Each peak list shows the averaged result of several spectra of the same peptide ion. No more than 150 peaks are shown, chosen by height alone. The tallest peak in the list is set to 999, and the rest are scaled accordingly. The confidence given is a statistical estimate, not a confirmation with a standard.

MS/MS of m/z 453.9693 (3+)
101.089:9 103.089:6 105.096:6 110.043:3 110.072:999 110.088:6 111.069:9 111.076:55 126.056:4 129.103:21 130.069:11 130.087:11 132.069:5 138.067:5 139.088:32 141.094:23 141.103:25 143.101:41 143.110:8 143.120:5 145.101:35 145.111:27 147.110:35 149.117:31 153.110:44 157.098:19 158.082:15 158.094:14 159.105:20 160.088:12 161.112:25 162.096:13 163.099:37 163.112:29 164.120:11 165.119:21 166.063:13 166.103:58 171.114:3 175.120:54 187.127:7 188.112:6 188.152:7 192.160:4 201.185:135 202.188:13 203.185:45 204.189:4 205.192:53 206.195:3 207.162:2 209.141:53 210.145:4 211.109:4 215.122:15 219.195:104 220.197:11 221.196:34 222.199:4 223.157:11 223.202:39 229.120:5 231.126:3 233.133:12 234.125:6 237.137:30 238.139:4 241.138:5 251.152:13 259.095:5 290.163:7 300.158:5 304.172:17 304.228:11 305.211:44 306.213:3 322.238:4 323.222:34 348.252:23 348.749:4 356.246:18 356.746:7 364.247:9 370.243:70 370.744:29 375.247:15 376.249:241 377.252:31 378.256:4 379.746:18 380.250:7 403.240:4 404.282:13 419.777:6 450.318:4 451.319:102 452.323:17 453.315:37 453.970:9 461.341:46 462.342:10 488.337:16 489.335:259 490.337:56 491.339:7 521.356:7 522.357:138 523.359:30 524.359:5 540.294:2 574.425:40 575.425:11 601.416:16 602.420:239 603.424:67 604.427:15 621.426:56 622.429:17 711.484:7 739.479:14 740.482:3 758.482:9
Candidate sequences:
#1 [iTRAQ8plex]-ALLHVAK[iTRAQ8plex]: 99%
Modified residues: an iTRAQ 8-plex tag on the N-terminus and an iTRAQ 8-plex tag on K7
Share of listed intensity explained: 65%
Source protein: Dihydrolipoyl dehydrogenase (lpdA, P0A9P0)
Protein positions: 55-61
Assigned peaks:
y1 451.319
y2 522.357
y3 621.426
y4 758.482
y4^2 379.746
b1 376.249
b2 489.335
b3 602.420
b4 739.479
b4^2 370.243
b5^2 419.777
y3-18 603.424
y4-18 740.482
a1 348.252
a2 461.341
a3 574.425
a4 711.484
parent^3 453.970
int VA-28 143.120
int VA 171.114
int HV-28 209.141
int LH-28 223.157
int HV 237.137
int LH 251.152
Imm-H 110.072
intact tag 305.211
Imm-H 13C 111.076
int HV-28 13C 210.145
int HV 13C 238.139
intact tag 13C 306.213
b4^2 13C 370.744
b1 13C 377.252
b1 13C2 378.256
y4^2 13C 380.250
y1 13C 452.323
a2 13C 462.342
b2 13C 490.337
b2 13C2 491.339
y2 13C 523.359
y2 13C2 524.359
a3 13C 575.425
y3-18 13C 604.427
y3 13C 622.429

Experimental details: Derived from Escherichia coli. Fragmented by HCD.